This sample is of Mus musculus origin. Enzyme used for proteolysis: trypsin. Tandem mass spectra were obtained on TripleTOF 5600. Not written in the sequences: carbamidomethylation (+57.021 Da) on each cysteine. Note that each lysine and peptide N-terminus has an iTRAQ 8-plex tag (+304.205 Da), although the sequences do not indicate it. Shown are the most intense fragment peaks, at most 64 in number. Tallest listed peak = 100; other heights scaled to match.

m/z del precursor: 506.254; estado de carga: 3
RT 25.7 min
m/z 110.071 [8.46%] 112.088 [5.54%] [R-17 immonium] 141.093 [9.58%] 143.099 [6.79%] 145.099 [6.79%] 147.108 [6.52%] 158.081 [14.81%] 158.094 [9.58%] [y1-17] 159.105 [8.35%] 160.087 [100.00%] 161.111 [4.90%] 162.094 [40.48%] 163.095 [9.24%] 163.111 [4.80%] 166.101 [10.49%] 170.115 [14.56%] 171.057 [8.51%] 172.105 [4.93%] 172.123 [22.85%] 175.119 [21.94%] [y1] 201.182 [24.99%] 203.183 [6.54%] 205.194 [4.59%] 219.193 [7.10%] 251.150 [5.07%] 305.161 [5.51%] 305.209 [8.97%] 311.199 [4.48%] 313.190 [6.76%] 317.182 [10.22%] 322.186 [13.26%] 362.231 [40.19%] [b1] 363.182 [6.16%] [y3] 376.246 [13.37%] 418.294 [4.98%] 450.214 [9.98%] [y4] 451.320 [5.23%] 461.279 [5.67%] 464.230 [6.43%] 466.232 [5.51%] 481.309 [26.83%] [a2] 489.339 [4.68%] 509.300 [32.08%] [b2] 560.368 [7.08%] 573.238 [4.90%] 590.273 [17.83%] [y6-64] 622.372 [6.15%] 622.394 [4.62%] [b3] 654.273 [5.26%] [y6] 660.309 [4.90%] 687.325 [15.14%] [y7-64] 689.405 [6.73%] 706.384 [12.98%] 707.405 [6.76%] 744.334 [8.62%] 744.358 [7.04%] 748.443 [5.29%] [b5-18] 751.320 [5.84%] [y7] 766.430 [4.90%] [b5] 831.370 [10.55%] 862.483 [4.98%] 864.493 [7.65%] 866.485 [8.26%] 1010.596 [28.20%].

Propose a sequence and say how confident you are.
{"GFLSGPM[Oxidation]GSGMR": "98%"}

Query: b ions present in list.
b1, b2, b3 and b5.